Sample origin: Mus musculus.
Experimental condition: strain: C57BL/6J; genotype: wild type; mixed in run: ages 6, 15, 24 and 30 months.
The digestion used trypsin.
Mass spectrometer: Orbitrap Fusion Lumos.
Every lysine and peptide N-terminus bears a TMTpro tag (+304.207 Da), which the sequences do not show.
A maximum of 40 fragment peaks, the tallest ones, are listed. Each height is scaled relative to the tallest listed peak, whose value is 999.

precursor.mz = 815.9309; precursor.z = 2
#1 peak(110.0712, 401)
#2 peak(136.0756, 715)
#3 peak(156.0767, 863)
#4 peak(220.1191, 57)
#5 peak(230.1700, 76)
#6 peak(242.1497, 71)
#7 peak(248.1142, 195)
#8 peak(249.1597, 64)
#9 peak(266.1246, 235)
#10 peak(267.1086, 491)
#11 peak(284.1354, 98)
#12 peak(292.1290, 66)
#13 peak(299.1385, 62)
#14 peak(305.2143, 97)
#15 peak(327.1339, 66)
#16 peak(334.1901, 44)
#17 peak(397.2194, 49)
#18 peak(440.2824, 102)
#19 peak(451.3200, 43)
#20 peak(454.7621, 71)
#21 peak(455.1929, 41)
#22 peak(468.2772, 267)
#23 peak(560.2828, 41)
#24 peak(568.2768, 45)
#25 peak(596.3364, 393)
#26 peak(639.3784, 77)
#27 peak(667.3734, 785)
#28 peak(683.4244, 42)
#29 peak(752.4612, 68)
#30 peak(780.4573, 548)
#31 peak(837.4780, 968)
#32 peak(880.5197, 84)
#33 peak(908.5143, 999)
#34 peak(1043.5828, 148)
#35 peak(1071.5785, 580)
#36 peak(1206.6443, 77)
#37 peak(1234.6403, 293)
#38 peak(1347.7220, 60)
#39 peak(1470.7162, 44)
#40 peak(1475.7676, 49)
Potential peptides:
1. YQAIGAYYIQH, probability 99%
PTMs: only the fixed ones | Elemental formula: C71[13C]7H112N16[15N]2O20 | Calculated monoisotopic mass: 1629.8476 Da | Explained intensity: 93% | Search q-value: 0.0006 | From protein: Plakophilin-1 (Pkp1, P97350) | Peptide ends: one end was not made by the enzyme
Fragment assignments: 908.5143 is b6, 837.4780 is b5, 156.0767 is y1, 667.3734 is b3, 136.0756 is imm. Y, 1071.5785 is b7, 780.4573 is b4, 267.1086 is y2-NH3, 110.0712 is imm. H, 596.3364 is b2, 1234.6403 is b8, 468.2772 is b1, 266.1246 is y2-H2O, 1043.5828 is a7, 440.2824 is a1, 284.1354 is y2, 305.2143 is cleaved tag, 880.5197 is a6, 1206.6443 is a8, 639.3784 is a3, 242.1497 is internal-IQ, 752.4612 is a4, 327.1339 is internal-YY, 292.1290 is internal-GAY, 299.1385 is internal-YY-CO, 1347.7220 is b9, 397.2194 is y3, 568.2768 is internal-YYIQ, 560.2828 is y4, 455.1929 is internal-GAYY